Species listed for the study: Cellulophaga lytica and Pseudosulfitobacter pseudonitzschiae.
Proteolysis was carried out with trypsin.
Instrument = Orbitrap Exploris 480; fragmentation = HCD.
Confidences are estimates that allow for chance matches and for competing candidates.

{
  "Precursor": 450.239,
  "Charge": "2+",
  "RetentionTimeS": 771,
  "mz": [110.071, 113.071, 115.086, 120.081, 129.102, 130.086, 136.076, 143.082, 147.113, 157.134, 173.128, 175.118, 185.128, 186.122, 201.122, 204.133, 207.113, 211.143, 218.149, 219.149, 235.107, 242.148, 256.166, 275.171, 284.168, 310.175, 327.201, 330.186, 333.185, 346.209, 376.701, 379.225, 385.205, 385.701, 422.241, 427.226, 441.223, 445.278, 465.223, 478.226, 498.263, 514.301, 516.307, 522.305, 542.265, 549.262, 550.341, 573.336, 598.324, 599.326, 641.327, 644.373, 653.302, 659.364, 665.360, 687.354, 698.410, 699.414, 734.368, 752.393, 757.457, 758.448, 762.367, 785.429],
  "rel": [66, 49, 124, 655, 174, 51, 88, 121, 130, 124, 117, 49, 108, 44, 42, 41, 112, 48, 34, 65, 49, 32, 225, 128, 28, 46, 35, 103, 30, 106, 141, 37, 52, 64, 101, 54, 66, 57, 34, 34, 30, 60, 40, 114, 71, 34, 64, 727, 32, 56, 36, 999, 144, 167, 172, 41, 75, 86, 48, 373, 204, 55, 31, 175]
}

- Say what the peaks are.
  y1 147.113 | y2 204.133 | y3 275.171 | y4 422.241 | y5 550.341 | y6 665.360 | y6^2+ 333.185 | y7 752.393 | y7^2+ 376.701 | b2 235.107 | b4 478.226 | y1-18 129.102 | y1-17 130.086 | y2-18 186.122 | a2 207.113 | precursor-18^2+ 441.223 | immonium F 120.081

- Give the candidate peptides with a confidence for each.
  * FSDKFAGK, fairly high
Likely also present: AAIAGAVAGAK [z=2] - b2 143.082 | y2 218.149 | b3 256.166 | b4 327.201 | y4 346.209 | y5 445.278 | y7 573.336 | y8 644.373 | y9 757.457